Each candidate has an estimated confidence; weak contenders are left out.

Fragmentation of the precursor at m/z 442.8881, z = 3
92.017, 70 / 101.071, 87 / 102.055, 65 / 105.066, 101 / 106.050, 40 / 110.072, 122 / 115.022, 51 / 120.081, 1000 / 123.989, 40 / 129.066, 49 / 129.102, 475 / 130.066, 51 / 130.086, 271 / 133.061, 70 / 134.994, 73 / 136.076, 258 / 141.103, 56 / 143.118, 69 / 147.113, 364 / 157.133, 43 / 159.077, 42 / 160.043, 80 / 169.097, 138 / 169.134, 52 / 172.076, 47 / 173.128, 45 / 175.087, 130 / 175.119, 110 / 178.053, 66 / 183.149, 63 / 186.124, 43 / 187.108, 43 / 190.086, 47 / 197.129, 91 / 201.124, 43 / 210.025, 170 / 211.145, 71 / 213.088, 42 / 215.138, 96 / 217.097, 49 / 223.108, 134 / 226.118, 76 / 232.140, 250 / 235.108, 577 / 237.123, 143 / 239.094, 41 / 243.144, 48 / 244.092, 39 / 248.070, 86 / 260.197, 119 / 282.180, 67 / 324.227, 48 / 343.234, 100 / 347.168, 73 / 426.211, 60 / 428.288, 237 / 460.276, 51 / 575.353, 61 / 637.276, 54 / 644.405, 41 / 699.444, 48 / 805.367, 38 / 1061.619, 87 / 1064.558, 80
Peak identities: 147.113 [y1 +K], 260.197 [y2 +I], 428.288 [y4 +PA], 575.353 [y5 +F], 1064.558 [y9], 129.102 [y1-H2O], 130.086 [y1-NH3], 235.108 [a2], 282.180 [int PAI], 120.081 [immonium F]
Interpretation: DFSC(cam)NKFPAIK
Posterior probability: 99%
PTMs: carbamidomethylation on C4
Precursor error: -1.0 ppm
Backbone bonds with an ion: 5 of 10
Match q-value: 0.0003
From protein: Protein-glutamine gamma-glutamyltransferase E (TGM3, Q08188)
Taxon: Homo sapiens
Cleavage: one end was not made by the enzyme
Order taken from the database: D1-F2, S3-K6, P8-A9

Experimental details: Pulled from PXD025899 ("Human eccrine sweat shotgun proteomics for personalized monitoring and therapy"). The specimen is from Homo sapiens. The sample: material: eccrine sweat; clinical group: healthy. Cleavage enzyme: trypsin. Mass spectrometer: Q Exactive Plus. Fragment m/z values are singly charged equivalents where a charge could be assigned, and as recorded otherwise.